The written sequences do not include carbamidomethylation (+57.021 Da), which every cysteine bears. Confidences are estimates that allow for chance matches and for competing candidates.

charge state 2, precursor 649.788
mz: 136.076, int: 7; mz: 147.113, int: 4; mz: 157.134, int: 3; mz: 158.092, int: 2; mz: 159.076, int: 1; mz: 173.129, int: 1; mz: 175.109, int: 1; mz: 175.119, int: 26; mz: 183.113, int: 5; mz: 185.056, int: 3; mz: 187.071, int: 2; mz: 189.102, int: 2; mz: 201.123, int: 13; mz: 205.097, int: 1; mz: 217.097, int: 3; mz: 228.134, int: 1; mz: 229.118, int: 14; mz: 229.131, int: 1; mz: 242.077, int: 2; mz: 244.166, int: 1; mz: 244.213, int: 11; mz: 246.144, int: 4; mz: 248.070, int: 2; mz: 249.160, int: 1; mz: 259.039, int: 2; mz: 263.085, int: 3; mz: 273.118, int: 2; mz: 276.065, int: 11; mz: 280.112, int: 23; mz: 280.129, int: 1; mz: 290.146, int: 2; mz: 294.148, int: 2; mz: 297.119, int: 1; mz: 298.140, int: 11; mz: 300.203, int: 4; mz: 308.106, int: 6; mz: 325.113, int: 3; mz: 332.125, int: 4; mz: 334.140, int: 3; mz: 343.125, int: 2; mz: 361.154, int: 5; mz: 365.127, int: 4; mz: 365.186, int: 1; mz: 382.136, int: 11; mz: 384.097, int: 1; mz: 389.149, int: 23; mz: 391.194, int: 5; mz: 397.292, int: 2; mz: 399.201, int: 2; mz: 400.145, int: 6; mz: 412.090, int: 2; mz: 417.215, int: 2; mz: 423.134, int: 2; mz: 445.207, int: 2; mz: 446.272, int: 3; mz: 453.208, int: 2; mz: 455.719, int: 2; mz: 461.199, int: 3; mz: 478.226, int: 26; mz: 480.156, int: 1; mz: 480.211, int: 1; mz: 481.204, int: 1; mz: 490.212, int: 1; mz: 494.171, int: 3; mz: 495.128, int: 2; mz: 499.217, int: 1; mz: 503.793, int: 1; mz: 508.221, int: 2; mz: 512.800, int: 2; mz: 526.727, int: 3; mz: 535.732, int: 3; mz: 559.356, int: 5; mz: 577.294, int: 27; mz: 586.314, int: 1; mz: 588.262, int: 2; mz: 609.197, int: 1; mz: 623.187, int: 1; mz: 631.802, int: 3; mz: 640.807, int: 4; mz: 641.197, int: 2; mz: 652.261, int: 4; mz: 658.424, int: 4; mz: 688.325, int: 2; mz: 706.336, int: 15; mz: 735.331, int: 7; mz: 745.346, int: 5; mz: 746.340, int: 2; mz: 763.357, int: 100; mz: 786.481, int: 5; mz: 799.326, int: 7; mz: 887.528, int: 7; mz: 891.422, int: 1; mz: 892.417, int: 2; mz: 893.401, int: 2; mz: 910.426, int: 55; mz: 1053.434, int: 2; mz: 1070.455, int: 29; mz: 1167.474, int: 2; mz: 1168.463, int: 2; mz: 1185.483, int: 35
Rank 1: IDCFGEVSTDR
Conf.: secure, 99%
Modified residues: only the fixed ones | Elemental formula: C53H83N15O21S | Share of listed intensity explained: 71% | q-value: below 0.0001 | Source protein: Nucleolar protein 56 (EHI_122740, C4M5N2) | Position in protein: 376-386 | Measured neutral mass: 1297.561 Da | Stretches of unproven order: none
Annotated peaks: y7 (763.357), y8 (910.426), y10 (1185.483), y9 (1070.455), y5 (577.294), y1 (175.119), y4 (478.226), b3 (389.149), internal CF-28 (280.112), y6 (706.336), b2 (229.118), a2 (201.123), internal DC (276.065), internal CF (308.106), a3 (361.154), y3 (391.194), y7-18 (745.346), internal CFG (365.127), internal FGE (334.140), y9-18^2+ (526.727), y9^2+ (535.732), y4-17 (461.199), internal CFGE (494.171), y8-18 (892.417), y2 (290.146), y10-18 (1167.474), y6-18 (688.325), internal DC-28 (248.070), internal GE (187.071), y9-17 (1053.434), y10-17 (1168.463), internal DCF (423.134), y8-17 (893.401), y1-17 (158.092), y2-17 (273.118), y8^2+ (455.719), internal DCFG (480.156), internal GE-28 (159.076), internal FG (205.097)

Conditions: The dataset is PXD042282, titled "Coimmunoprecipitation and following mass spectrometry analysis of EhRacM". Organism(s): Entamoeba histolytica HM-1:IMSS. Experimental condition: strain: HM-1:IMSS; material: trophozoites; genotype: HA-EhRacM overexpression; treatment: DSP crosslinking; medium: BIS medium; extract: anti-HA co-immunoprecipitation eluate. Digestion was done with trypsin. The instrument in this experiment was Orbitrap Fusion Lumos.